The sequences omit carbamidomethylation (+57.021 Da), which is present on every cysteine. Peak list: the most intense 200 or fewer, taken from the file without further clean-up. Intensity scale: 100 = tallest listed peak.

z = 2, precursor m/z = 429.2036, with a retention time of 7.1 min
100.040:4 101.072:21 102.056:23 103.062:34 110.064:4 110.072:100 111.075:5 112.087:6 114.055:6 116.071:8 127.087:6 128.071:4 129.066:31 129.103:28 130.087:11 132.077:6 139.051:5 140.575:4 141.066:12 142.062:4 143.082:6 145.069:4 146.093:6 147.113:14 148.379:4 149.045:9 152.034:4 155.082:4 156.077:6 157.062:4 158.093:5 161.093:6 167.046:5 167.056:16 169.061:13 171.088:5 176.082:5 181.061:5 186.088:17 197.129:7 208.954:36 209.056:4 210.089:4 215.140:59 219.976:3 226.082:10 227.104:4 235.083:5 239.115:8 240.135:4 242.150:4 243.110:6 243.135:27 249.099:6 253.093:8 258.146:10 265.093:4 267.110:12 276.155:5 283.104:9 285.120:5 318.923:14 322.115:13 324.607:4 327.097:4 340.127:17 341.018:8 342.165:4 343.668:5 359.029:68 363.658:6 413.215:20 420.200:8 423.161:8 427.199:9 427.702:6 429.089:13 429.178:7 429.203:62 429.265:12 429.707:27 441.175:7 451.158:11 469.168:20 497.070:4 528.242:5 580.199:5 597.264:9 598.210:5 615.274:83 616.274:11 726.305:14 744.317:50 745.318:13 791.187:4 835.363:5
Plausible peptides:
- LESDHEK (prob. 0.99)
Error: -0.0 ppm
Explained intensity: 51%
Backbone bonds with an ion: 6 of 6
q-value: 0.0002
Measured neutral mass: 856.393 Da
Peak identities: 147.113 -> y1+ +K, 276.155 -> y2+ +E, 413.215 -> y3+ +H, 528.242 -> y4+ +D, 615.274 -> y5+ +S, 744.317 -> y6+ +E, 243.135 -> b2+ +LE, 129.103 -> y1-H2O+, 130.087 -> y1-NH3+, 258.146 -> y2-H2O+, 597.264 -> y5-H2O+, 726.305 -> y6-H2O+, 363.658 -> y6-H2O++, 215.140 -> a2+, 420.200 -> prec-H2O++, 429.203 -> prec++, 322.115 -> internal SDH-H2O, 340.127 -> internal SDH, 469.168 -> internal ESDH, 102.056 -> immonium E, 110.072 -> immonium H, 111.075 -> immonium H 13C, 429.707 -> prec++ 13C, 616.274 -> y5+ 13C, 745.318 -> y6+ 13C

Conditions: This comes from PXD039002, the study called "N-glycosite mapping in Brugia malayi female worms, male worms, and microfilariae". The material is from Brugia malayi. Conditions of this sample: material: whole worms; time: adult male; treatment: PNGase F deglycosylation in 18O water; extract: total tryptic peptides (no enrichment). enzyme=trypsin. The peptides were measured on Q Exactive.